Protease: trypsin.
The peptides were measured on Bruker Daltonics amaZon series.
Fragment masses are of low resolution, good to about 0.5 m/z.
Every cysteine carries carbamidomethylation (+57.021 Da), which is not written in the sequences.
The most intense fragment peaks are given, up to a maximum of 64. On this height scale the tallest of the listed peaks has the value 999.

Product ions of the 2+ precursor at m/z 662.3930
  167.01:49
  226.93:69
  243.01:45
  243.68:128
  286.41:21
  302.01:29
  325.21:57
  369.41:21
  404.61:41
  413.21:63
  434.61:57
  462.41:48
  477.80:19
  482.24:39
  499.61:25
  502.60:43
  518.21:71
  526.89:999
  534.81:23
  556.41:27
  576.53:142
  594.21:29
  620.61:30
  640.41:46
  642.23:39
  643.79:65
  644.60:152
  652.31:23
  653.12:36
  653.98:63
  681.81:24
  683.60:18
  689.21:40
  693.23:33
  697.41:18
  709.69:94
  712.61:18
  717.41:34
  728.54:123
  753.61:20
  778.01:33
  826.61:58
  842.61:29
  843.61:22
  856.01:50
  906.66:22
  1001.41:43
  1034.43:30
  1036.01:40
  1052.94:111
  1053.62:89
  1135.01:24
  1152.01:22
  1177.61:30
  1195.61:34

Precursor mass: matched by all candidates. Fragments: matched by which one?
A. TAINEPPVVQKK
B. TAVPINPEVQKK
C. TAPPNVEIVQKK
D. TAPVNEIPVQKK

TAVPINPEVQKK (B).

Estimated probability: 0.98
Annotated peaks: 369.41 (b4), 502.60 (y4), 526.89 (y9++), 576.53 (y10++), 728.54 (y6), 842.61 (y7), 1052.94 (y9), 1152.01 (y10)